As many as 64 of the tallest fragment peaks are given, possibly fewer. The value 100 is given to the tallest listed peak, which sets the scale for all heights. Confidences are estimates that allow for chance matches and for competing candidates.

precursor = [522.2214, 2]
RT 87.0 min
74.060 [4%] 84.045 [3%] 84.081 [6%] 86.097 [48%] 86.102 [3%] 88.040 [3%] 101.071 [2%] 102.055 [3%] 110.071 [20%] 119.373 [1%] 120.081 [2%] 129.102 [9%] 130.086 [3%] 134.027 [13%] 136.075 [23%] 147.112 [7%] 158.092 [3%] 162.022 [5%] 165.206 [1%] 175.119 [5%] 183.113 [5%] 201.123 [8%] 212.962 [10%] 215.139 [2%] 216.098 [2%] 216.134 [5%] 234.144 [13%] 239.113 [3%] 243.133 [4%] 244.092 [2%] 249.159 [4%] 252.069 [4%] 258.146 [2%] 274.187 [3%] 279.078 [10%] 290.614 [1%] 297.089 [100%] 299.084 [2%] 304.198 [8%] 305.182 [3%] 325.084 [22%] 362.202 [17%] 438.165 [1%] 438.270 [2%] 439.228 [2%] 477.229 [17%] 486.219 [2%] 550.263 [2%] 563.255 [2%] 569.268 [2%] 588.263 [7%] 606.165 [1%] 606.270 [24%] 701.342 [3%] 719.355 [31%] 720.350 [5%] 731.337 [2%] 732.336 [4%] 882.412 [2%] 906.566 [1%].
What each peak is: 147.112 = y1+ +K, 234.144 = y2+ +S, 305.182 = y3+ +A, 362.202 = y4+ +G, 477.229 = y5+ +D, 606.270 = y6+ +E, 719.355 = y7+ +L, 882.412 = y8+ +Y, 325.084 = b2+ +C(cm)Y, 438.165 = b3+ +L, 129.102 = y1-H2O+, 130.086 = y1-NH3+, 216.134 = y2-H2O+, 588.263 = y6-H2O+, 701.342 = y7-H2O+, 134.027 = a1+, 297.089 = a2+, 215.139 = int(LE-CO), 216.098 = int(GAS), 243.133 = int(LE), 244.092 = int(DGA), 84.045 = imm E-H2O, 84.081 = imm K-NH3, 86.097 = imm L/I, 88.040 = imm D, 102.055 = imm E, 136.075 = imm Y
Candidate peptides: {"C(cm)YLEDGASK": 0.99}
Molecular formula: C43H66N10O18S | Calculated mass: 1042.4277 Da | Precursor error: +0.5 ppm | Explained intensity: 74% | Bond coverage: 8 of 8 | Measured neutral mass: 1042.428 Da | Residues whose order the peaks leave open: none

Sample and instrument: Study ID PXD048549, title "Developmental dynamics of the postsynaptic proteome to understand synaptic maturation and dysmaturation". Organisms in this study: Callithrix jacchus and Mus musculus. Recorded for this sample: health: normal; time: adult; extract: postsynaptic density fraction. The digesting enzyme was trypsin. The fragmentation method was HCD, and the measurements were made on Q Exactive HF-X.